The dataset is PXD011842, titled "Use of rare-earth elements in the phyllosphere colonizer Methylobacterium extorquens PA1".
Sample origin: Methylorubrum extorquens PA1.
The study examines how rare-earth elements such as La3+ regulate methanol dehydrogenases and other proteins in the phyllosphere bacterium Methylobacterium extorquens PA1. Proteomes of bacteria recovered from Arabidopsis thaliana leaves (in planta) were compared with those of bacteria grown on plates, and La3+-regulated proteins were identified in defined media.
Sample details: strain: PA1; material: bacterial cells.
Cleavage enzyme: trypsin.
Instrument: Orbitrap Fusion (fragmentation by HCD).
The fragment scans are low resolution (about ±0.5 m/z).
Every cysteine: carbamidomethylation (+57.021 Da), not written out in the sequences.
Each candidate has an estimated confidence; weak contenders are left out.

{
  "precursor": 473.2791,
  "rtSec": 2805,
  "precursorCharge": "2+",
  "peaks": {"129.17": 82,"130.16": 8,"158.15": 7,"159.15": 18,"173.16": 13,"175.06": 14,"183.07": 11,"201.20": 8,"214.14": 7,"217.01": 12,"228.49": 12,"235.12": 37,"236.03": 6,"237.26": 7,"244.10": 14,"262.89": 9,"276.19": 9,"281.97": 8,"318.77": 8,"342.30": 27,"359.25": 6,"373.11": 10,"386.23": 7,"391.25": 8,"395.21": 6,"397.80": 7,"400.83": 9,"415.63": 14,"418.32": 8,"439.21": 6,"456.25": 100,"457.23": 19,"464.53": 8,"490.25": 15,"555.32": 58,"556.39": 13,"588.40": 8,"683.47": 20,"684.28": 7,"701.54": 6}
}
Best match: DFKVPAIR
Match confidence: confident, 99%
Mods: none
Monoisotopic mass: 944.5444 Da
Intensity explained: 56%
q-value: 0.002
Precursor neutral mass: 944.544 Da
Assigned peaks:
mz,ion
158.15,y1-NH3
175.06,y1
235.12,a2
342.30,y6^2
359.25,y3
373.11,b3-H2O
386.23,b7^2
391.25,b3
415.63,y7^2
439.21,y4-NH3
456.25,y4
457.23,y4 iso1
490.25,b4
555.32,y5
556.39,y5 iso1
683.47,y6
684.28,y6 iso1